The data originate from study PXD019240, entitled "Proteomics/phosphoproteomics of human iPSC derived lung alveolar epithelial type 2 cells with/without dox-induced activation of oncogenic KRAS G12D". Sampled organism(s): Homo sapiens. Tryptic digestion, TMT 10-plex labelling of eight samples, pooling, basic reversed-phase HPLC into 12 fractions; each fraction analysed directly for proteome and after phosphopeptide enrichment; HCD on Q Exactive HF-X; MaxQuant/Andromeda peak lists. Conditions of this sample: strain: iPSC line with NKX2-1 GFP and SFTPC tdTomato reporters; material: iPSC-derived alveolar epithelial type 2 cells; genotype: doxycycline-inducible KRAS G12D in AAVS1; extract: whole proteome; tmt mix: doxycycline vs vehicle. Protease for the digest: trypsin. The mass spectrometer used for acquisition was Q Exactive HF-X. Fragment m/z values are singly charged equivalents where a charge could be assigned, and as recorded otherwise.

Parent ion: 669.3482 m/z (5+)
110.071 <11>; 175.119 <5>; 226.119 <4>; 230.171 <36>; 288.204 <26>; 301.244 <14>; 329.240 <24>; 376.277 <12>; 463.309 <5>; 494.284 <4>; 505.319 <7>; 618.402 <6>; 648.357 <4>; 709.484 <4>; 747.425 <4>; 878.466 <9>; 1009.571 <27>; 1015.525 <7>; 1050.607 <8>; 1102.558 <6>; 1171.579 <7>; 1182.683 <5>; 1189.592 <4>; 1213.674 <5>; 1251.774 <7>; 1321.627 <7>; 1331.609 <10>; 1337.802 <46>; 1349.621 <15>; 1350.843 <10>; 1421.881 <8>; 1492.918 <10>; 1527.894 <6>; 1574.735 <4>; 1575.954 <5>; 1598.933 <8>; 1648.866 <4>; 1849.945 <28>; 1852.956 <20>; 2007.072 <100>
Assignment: [+229.1629]-TYPGVMHSSC[+57.0215]PQEM[+15.9949]AAVK[+229.1629]EFLEK[+229.1629] 0.99
Mods: a TMT 6/10/11-plex tag on the N-terminus, carbamidomethylation on C10, oxidation on M14, a TMT 6/10/11-plex tag on K18 and a TMT 6/10/11-plex tag on K23; Chemical formula: C139[13C]12H239N32[15N]3O43S3; Calculated mass: 3341.7067 Da; Intensity explained: 36%; Bonds covered: 16 of 22; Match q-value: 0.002; Species: Homo sapiens; Residues the ladder does not order: T1-Y2, P3-G4, P11-Q12, E13-M14, K18-F20
Peak annotations: {"110.071": "immonium H", "230.171": "intact tag", "376.277": "y1", "494.284": "b2", "505.319": "y2", "618.402": "y3", "648.357": "b4", "747.425": "b5", "878.466": "b6", "1015.525": "b7", "1102.558": "b8", "1171.579": "b9-H2O", "1189.592": "b9", "1251.774": "y6", "1321.627": "a10", "1331.609": "b10-H2O", "1349.621": "b10", "1350.843": "y7", "1421.881": "y8", "1492.918": "y9", "1574.735": "b12", "1575.954": "y10-CH4SO"}